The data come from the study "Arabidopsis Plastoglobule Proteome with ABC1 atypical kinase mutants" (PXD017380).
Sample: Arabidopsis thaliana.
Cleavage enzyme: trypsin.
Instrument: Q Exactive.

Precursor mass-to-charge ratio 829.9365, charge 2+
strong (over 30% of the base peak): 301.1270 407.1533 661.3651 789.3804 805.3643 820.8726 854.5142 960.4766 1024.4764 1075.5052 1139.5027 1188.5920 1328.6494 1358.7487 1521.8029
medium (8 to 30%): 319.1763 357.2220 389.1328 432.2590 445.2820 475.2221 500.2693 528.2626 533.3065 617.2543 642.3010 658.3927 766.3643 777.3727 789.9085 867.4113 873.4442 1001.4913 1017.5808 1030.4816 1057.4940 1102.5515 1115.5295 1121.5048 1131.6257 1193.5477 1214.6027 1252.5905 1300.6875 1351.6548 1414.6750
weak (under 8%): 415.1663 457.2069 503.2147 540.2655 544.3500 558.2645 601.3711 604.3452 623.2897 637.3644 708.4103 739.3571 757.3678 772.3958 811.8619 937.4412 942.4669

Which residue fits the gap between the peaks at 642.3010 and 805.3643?
Gap: 163.0633 | Match: tyrosine (Y) | Residue mass: 163.0633

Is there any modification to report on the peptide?
None.

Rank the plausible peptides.
  HYGGINYPVGGVGGIAK (confidence 0.99)

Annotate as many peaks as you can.
301.1270 is b2; 445.2820 is y5; 528.2626 is b5; 544.3500 is y6; 558.2645 is b11(2+); 601.3711 is y7; 642.3010 is b6; 658.3927 is y8; 777.3727 is a7; 805.3643 is b7; 854.5142 is y10; 1001.4913 is b9; 1017.5808 is y11; 1115.5295 is b11; 1131.6257 is y12; 1214.6027 is b12; 1328.6494 is b14; 1358.7487 is y15; 1521.8029 is y16

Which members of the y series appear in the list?
y5, y6, y7, y8, y10, y11, y12, y15 and y16.

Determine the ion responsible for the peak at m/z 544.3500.
m/z 544.3500 is assigned as y6, that is, the last 6 residues (VGGIAK), charge 1+.